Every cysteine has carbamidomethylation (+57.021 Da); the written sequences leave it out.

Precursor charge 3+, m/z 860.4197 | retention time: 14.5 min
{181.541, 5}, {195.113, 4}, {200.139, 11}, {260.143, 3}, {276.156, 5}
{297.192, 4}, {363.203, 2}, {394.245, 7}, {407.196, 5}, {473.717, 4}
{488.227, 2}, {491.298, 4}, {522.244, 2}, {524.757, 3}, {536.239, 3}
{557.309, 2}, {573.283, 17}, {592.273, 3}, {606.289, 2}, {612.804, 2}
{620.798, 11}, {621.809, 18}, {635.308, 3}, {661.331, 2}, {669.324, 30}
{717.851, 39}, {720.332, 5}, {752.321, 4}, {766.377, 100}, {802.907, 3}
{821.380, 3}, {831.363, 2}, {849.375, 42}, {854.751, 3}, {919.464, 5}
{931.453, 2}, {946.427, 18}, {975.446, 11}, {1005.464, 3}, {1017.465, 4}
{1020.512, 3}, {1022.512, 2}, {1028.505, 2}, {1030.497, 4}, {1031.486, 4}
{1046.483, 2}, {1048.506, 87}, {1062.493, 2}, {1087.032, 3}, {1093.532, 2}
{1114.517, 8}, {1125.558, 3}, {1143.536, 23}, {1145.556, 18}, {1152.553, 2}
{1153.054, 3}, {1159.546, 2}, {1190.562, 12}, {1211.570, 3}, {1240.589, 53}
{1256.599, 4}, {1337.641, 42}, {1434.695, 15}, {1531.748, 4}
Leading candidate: AKPPPGGGEQEPPPPPAPQDVEMKE
Posterior probability: 0.99
Next best: none in contention
PTMs: none; Molecular formula: C113H175N29O38S; Calculated mass: 2578.2374 Da; Mass error: -0.0 ppm; Cleavages seen: 16 of 24; Source protein: 26S proteasome non-ATPase regulatory subunit 3 (PSMD3, O43242); Position in protein: 15-39; Observed mass: 2578.237 Da; Residues the ladder does not order: A1-K2, G6-Q10, P18-D20, K24-E25
Assignments:
* 195.11 = internal-PP
* 200.14 = b2
* 260.14 = internal-MK
* 276.16 = y2
* 297.19 = b3
* 363.20 = internal-PPPA
* 394.25 = b4
* 407.20 = y3
* 488.23 = y8(2+)
* 491.30 = b5
* 524.76 = b11(2+)
* 536.24 = y4
* 557.31 = internal-PPPPPA
* 573.28 = b12(2+)
* 606.29 = internal-PPAPQD
* 612.80 = b13-H2O(2+)
* 620.80 = y11(2+)
* 621.81 = b13(2+)
* 635.31 = y5
* 661.33 = b14-H2O(2+)
* 669.32 = y12(2+)
* 717.85 = y13(2+)
* 766.38 = y14(2+)
* 802.91 = b17(2+)
* 854.75 = prec-NH3(3+)
* 919.46 = b10
* 975.45 = y8
* 1020.51 = a11
* 1022.51 = b21(2+)
* 1030.50 = b11-H2O
* 1031.49 = b11-NH3
* 1046.48 = y9
* 1048.51 = b11
* 1087.03 = b22(2+)
* 1143.54 = y10
* 1145.56 = b12
* 1152.55 = b23(2+)
* 1153.05 = b23(2+) 13C
* 1190.56 = y23(2+)
* 1240.59 = y11
* 1337.64 = y12
* 1434.70 = y13
* 1531.75 = y14

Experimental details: Sampled organism(s): Homo sapiens. In situ photo-crosslinking (SDA, UV) of HCT116 cells with a tagged proteasome subunit, followed by pull-down and crosslinking mass spectrometry to map proteasome interactions. These runs are size-exclusion fractions of enriched crosslinked peptides from the 26S proteasome, measured with a BoxCar method. Sample conditions: treatment: in situ SDA crosslinking with UV; fraction: SEC fraction 6. Proteins were digested with trypsin. Spectrometer: Orbitrap Eclipse.